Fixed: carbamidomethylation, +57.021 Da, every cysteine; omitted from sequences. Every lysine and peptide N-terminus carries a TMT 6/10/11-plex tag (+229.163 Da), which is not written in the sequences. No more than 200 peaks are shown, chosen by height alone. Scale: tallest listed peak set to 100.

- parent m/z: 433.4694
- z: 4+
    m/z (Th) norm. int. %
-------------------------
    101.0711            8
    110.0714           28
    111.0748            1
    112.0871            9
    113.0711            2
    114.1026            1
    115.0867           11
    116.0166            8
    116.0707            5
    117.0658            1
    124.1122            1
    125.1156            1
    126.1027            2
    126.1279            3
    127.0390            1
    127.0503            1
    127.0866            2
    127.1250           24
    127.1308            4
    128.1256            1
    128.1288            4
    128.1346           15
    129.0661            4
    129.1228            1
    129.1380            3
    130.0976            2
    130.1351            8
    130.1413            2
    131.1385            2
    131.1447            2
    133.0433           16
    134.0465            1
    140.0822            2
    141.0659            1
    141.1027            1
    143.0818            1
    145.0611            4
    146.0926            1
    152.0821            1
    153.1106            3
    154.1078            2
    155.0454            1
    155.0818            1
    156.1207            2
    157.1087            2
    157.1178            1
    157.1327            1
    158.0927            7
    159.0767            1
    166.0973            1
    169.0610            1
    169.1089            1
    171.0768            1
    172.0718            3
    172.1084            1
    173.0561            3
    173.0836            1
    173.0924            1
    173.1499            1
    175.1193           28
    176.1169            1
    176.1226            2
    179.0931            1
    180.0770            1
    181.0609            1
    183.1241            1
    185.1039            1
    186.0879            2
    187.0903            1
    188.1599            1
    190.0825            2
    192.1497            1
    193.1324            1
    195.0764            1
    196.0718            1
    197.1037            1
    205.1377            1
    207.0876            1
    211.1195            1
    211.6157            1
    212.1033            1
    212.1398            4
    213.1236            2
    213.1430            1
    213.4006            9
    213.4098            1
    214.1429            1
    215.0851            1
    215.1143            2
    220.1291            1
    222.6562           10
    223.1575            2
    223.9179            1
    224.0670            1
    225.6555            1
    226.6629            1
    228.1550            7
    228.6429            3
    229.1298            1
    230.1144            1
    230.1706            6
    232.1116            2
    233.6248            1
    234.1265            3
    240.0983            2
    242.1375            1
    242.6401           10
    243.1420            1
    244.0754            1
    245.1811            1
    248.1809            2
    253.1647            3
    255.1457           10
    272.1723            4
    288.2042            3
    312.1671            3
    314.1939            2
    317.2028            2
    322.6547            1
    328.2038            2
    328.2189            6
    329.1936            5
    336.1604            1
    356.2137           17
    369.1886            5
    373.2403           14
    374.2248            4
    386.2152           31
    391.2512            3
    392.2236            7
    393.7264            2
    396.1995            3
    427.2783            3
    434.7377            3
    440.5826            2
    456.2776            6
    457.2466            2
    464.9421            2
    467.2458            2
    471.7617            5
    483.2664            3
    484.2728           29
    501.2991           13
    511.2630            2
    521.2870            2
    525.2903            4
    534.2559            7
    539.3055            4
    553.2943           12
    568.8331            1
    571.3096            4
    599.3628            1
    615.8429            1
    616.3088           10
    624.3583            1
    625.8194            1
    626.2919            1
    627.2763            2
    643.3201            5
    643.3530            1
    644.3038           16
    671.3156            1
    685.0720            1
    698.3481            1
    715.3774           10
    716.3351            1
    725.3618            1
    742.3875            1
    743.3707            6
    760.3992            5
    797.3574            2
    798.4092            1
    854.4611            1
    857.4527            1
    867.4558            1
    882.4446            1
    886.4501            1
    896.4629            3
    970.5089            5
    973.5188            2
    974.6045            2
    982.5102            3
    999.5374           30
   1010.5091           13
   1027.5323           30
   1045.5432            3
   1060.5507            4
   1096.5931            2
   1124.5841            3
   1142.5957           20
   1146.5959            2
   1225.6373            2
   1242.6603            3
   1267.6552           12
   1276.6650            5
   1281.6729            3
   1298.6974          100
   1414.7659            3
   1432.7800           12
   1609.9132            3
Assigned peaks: imm(Q) = 101.07; imm(H) = 110.07; imm(H) 13C = 111.07; imm(R-NH3) = 112.09; reporter ion = 126.13; reporter ion = 127.13; reporter ion = 127.13; reporter ion = 128.13; reporter ion = 128.13; reporter ion = 128.13; reporter ion = 129.14; reporter ion = 130.14; reporter ion = 130.14; reporter ion = 131.14; reporter ion = 131.14; imm(C(cam)) = 133.04; imm(C(cam)) 13C = 134.05; y1-H2O = 157.11; y1-NH3 = 158.09; y1 = 175.12; y1 13C = 176.12; y3-NH3(2+) = 214.14; y3(2+) = 222.66; y3(2+) 13C = 223.16; intact tag = 230.17; y2-NH3 = 314.19; b1 = 317.20; b4(2+) = 336.16; b2-H2O = 356.21; b2 = 374.22; y3-NH3 = 427.28; b3 = 534.26; a4 = 643.32; y5-NH3 = 643.35; b4 = 671.32; b6-H2O = 797.36; y8 = 973.52; y9 = 1060.55
Call: SGCHSGQQTDLRR
Confidence: near certain
PTMs: only the fixed ones
Calculated mass: 1729.8481 Da
Error: +0.2 ppm
Share of listed intensity explained: 26%
Bonds covered: 7 of 12
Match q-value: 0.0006
Source protein: E3 ubiquitin-protein ligase SH3RF2 (SH3RF2, Q8TEC5)
Position in protein: 693-705
Order not shown by the fragments: G6-D10, L11-R12

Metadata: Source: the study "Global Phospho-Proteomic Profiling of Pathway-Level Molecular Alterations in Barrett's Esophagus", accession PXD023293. Material from Homo sapiens was analysed. Experimental condition: material: esophageal biopsy; multiplexed: Barrett's esophagus, paired adjacent normal and non-Barrett's control biopsies. The proteins were cleaved with trypsin. The mass spectrometer used for acquisition was Q Exactive HF-X. Charge deconvolution was applied to those fragments whose charge was readable.